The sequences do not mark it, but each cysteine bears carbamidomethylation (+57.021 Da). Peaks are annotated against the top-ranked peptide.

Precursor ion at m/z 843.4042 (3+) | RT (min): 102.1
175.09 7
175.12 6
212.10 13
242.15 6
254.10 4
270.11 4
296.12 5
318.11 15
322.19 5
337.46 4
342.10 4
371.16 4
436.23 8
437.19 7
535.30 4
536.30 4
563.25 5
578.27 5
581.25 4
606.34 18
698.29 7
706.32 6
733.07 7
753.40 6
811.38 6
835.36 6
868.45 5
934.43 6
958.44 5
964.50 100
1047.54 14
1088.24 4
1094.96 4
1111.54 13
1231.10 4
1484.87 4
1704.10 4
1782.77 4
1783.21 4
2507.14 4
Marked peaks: 175.12: y1 +R, 322.19: y2 +F, 436.23: y3 +N, 535.30: y4 +V, 606.34: y5 +A, 753.40: y6 +F, 964.50: y8 +PN, 1111.54: y9 +M(ox), 318.11: b3 +AMD, 578.27: b5 +FL, 706.32: b6 +Q, 835.36: b7 +E, 934.43: b8 +V, 1047.54: y9-CH4SO, 175.09: a2, 212.10: internal PN, 242.15: internal LQ, 270.11: internal GPD, 371.16: internal GPDT
Best candidate: AMDFLQEVGPDTLM(ox)PNFAVNFR - very high
Modified residues: oxidation on M14; Molecular formula: C113H170N28O34S2; Precursor error: +1.3 ppm; Matched intensity: 71%; Bonds covered: 13 of 21; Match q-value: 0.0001; Neutral mass: 2527.191 Da; Residues whose order the peaks leave open: A1-D3, F4-L5, G9-L13, P15-N16

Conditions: Digested with trypsin. MS used: Q Exactive.